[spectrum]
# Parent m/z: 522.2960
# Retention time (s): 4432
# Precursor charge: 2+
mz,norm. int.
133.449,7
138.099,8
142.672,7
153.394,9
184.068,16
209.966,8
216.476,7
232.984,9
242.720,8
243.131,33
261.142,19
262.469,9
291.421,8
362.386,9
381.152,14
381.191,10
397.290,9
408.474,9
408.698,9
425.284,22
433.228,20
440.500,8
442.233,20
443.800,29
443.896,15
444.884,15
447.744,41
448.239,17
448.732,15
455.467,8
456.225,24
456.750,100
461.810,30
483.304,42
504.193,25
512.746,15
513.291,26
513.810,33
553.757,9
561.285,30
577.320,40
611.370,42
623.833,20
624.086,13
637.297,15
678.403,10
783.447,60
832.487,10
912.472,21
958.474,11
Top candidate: NRLVQTAEL
Chance of being right: 90%
Modified residues: none
Chemical formula: C44H78N14O15
Intensity explained: 45%
Backbone bonds with an ion: 4 of 8
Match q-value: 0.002
Precursor neutral mass: 1042.577 Da
Order taken from the database: N1-V4, T6-A7
Explained peaks: y(2)-H2O+ (243.13) | y(2)+ (261.14) | y(4)+ (433.23) | b(8)-H2O++ (447.74) | b(8)-NH3++ (448.24) | b(8)++ (456.75) | b(4)+ (483.30) | p-H2O++ (513.29) | y(5)+ (561.29) | b(5)+ (611.37) | b(7)+ (783.45) | b(8)+ (912.47)

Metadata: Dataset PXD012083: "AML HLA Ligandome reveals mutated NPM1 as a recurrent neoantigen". Sample origin: Homo sapiens. The sample: material: peripheral blood mononuclear cells; clinical group: acute myeloid leukemia; extract: HLA-bound peptides (immunoprecipitation). Protease digestion: not performed. MS/MS fragmentation: CID.